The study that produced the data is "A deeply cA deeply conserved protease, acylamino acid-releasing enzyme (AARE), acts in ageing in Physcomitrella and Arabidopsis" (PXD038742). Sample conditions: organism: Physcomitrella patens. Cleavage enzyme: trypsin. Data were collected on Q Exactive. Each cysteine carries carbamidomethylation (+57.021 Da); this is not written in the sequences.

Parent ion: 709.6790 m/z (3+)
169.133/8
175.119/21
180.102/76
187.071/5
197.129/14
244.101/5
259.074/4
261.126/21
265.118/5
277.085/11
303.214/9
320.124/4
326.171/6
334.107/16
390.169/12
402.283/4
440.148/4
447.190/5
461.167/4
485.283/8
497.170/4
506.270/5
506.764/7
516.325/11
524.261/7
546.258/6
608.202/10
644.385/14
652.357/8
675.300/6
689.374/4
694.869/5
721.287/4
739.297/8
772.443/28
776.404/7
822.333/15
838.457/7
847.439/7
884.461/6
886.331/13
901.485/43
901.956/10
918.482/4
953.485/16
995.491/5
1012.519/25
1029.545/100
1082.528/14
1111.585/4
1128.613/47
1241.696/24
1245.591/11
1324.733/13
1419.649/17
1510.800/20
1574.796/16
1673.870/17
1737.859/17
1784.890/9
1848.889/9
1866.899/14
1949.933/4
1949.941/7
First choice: LM(+15.99)EYGEM(+15.99)LVQEQQNVKR [99%]
PTMs: oxidation on M2 and oxidation on M7 | Elemental formula: C89H147N25O31S2 | Matched intensity: 73% | Source protein: Ribulose bisphosphate carboxylase/oxygenase activase, chloroplastic (LOC112286590, A9TBP0) | Observed mass: 2126.015 Da | Residues whose order the peaks leave open: L1-M2, G5-E6
Peak identities: [(175.119, "y1"), (187.071, "int GE"), (197.129, "b2-CH4SO"), (259.074, "int M(+15.99)E-H2O"), (261.126, "b2"), (277.085, "int M(+15.99)E"), (303.214, "y2"), (326.171, "b3-CH4SO"), (334.107, "int GEM(+15.99)"), (390.169, "b3"), (402.283, "y3"), (440.148, "int M(+15.99)EY"), (447.190, "int GEM(+15.99)L"), (497.170, "int M(+15.99)EYG"), (506.270, "y8-H2O 2+"), (506.764, "y8-NH3 2+"), (516.325, "y4"), (546.258, "b5-CH4SO"), (644.385, "y5"), (675.300, "b6-CH4SO"), (694.869, "y11 2+"), (721.287, "b6-H2O"), (739.297, "b6"), (772.443, "y6"), (822.333, "b7-CH4SO"), (884.461, "y7-NH3"), (886.331, "b7"), (901.485, "y7"), (1012.519, "y8-NH3"), (1029.545, "y8"), (1111.585, "y9-NH3"), (1128.613, "y9"), (1241.696, "y10"), (1324.733, "y11-CH4SO"), (1419.649, "b12-CH4SO"), (1510.800, "y13-CH4SO"), (1574.796, "y13"), (1673.870, "y14-CH4SO"), (1737.859, "y14"), (1848.889, "y15-H2O"), (1866.899, "y15"), (1949.941, "y16-CH4SO")]